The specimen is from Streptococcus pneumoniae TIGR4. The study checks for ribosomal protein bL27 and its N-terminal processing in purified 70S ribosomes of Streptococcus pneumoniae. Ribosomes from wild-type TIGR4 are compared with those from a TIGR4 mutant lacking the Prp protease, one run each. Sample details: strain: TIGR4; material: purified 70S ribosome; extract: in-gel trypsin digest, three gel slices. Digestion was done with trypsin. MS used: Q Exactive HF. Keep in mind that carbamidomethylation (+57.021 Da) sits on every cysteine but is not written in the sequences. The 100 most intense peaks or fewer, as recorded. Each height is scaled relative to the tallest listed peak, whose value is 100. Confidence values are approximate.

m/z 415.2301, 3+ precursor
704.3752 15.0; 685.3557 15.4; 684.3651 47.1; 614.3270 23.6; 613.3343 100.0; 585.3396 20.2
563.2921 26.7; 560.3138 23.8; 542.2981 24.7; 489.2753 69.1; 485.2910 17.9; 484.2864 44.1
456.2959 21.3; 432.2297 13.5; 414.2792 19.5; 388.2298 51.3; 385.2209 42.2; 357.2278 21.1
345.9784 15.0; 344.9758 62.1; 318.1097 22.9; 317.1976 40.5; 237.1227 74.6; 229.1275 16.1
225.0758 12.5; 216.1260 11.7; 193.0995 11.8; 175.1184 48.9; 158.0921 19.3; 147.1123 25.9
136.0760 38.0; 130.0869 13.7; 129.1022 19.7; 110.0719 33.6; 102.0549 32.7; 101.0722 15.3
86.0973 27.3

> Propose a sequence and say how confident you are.
REVVEAATAAAR
ID confidence: firm, 99%
Not ruled out: none in contention

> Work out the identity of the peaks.
- 175.1184: y1
- 388.2298: y4
- 489.2753: y5
- 560.3138: y6
- 385.2209: b3
- 484.2864: b4
- 613.3343: b5
- 684.3651: b6
- 158.0921: y1-17
- 229.1275: y2-17
- 542.2981: y6-18
- 614.3270: y7-17
- 357.2278: a3
- 102.0549: imm(E)
- 485.2910: b4 M+1